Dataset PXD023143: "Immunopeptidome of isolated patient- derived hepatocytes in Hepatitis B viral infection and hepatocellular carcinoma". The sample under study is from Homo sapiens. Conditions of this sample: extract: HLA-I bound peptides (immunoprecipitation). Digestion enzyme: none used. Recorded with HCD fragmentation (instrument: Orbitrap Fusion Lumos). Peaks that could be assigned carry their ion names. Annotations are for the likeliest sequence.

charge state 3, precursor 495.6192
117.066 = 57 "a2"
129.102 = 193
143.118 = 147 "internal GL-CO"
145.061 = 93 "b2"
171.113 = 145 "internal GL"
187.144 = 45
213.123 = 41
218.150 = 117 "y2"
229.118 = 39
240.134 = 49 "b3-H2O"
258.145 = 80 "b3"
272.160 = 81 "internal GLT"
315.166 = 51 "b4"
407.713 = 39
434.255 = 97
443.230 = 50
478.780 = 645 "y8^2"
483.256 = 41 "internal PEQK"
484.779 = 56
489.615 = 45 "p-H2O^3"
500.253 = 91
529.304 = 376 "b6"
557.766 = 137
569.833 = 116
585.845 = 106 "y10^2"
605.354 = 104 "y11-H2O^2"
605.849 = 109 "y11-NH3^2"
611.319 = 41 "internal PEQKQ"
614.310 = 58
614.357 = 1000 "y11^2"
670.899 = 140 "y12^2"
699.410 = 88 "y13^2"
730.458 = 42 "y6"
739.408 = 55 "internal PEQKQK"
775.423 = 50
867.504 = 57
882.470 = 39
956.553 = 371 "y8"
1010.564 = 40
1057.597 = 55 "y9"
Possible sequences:
* SGLGLTPEQKQKKA	very high, 99%
Modified residues: none
Molecular formula: C64H113N19O21
Error: -0.0 ppm
Share of listed intensity explained: 78%
Backbone bonds with an ion: 8 of 13
Stretches of unproven order: P7-E8, Q9-K12, K13-A14